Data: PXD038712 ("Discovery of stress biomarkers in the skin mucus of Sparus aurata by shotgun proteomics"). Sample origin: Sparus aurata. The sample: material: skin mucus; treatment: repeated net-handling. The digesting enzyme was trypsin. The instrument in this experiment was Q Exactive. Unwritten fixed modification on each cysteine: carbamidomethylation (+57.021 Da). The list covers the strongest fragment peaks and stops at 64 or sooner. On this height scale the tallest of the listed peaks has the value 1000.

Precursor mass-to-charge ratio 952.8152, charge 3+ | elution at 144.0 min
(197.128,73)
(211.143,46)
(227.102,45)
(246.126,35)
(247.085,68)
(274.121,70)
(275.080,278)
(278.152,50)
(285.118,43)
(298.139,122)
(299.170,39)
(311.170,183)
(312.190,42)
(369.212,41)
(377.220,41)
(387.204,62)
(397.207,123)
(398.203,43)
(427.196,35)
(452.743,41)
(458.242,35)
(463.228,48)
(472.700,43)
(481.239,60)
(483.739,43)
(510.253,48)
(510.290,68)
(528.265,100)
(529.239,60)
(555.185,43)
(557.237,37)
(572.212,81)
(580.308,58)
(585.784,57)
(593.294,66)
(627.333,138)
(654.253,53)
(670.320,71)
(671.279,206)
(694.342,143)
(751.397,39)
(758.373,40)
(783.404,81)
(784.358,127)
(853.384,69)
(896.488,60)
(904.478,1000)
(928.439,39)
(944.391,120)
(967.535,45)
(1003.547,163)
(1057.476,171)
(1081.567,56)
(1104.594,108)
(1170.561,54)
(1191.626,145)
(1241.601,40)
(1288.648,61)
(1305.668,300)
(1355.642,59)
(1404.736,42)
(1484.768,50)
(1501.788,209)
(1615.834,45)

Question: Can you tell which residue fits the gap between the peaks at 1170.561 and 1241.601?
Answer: Peak-to-peak difference 71.040; matches alanine (A), residue mass 71.037.

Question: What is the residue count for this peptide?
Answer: It has 26 residues.

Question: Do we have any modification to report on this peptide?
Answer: No, none.

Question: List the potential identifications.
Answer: NCPEAVICIIANPVNSTVPITSEVMK, probability 99%

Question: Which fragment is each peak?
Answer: 278.152 = y2+ +MK, 377.220 = y3+ +V, 593.294 = y5+ +SE, 694.342 = y6+ +T, 904.478 = y8+ +PI, 452.743 = y8++, 1003.547 = y9+ +V, 1104.594 = y10+ +T, 1191.626 = y11+ +S, 1305.668 = y12+ +N, 1404.736 = y13+ +V, 1501.788 = y14+ +P, 751.397 = y14++, 1615.834 = y15+ +N, 275.080 = b2+ +NC, 572.212 = b5+ +PEA, 671.279 = b6+ +V, 784.358 = b7+ +I, 944.391 = b8+ +C, 1057.476 = b9+ +I, 1170.561 = b10+ +I, 1241.601 = b11+ +A, 1355.642 = b12+ +N, 1288.648 = y12-NH3+, 1484.768 = y14-NH3+, 555.185 = b5-NH3+, 654.253 = b6-NH3+, 247.085 = a2+, 197.128 = int(PV), 211.143 = int(PI), 227.102 = int(PE), 246.126 = int(IC-CO), 274.121 = int(IC), 298.139 = int(PEA), 299.170 = int(IAN), 311.170 = int(NPV), 312.190 = int(PIT), 387.204 = int(ICI), 397.207 = int(PEAV), 398.203 = int(PVNS), 458.242 = int(CIIA), 510.290 = int(PEAVI), 528.265 = int(PITSE), 627.333 = int(PITSEV), 670.320 = int(PEAVIC)

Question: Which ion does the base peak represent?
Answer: The ion y8+ accounts for m/z 904.478: the last 8 residues (PITSEVMK), charge 1+.